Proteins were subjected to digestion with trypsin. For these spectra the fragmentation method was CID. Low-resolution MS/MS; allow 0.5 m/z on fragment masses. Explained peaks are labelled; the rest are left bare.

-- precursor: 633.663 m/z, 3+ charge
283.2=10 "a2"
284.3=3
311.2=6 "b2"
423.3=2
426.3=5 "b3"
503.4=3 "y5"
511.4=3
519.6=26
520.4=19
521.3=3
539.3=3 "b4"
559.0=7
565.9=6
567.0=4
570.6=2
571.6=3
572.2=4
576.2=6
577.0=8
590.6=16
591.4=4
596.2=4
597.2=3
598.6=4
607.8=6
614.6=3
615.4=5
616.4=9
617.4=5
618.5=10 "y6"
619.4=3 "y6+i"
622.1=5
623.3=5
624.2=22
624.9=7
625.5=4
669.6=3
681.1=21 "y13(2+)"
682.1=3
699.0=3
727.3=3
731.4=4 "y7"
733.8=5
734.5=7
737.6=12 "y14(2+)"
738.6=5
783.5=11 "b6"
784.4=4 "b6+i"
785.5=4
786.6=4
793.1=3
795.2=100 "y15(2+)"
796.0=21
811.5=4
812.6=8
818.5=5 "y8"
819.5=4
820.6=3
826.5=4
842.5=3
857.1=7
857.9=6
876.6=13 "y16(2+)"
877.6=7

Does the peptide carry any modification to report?
No, there is none to report.

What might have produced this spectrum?
FYDIDEGKISIDGVSLK
Probability: 99%

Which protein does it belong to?
Mitochondrial potassium channel ATP-binding subunit (CGI_10015190, K1PYF9), residues 497 to 513 (other genes whose proteins hold it: 2).

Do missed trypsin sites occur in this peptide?
1 missed: after K8.

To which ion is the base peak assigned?
It is y15(2+) at m/z 795.2: the last 15 residues (DIDEGKISIDGVSLK), charge 2+.

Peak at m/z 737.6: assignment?
That peak, m/z 737.6, is y14(2+): the last 14 residues (IDEGKISIDGVSLK), charge 2+.